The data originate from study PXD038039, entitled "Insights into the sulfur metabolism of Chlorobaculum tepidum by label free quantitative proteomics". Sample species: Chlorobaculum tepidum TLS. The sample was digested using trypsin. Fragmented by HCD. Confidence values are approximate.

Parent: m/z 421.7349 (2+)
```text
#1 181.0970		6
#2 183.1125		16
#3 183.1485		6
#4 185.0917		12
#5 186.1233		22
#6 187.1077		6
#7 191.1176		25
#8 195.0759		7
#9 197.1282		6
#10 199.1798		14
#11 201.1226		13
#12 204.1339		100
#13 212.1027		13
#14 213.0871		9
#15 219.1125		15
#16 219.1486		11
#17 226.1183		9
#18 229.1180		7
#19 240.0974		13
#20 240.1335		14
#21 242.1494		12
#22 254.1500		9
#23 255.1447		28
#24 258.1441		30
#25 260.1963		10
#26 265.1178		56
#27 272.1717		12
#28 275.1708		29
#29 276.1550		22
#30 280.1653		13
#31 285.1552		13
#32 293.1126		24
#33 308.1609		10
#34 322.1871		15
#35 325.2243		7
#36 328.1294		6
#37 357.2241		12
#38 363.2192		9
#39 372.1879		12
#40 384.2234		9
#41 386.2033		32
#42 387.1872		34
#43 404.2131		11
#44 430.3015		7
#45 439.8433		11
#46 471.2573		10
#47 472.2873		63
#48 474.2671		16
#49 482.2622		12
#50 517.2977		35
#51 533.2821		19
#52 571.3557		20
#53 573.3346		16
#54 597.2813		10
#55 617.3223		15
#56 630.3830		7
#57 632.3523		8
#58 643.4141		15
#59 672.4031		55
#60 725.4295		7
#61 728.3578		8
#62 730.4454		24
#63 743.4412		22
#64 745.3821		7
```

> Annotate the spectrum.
{"517.30": "y4", "387.19": "y3-NH3", "386.20": "y3-H2O", "258.14": "y2-H2O", "276.16": "y2", "185.09": "a2", "404.21": "y3", "308.16": "b3-H2O", "213.09": "b2", "630.38": "y5", "195.08": "b2-H2O"}

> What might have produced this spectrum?
(pyro)-QTLLQEK
ID confidence: confident
Probably co-isolated: VATVSLPR, 2+, precursor 421.76. Ions: y2 272.17, y4 472.29, y5 571.36, y6 672.40, y7 743.44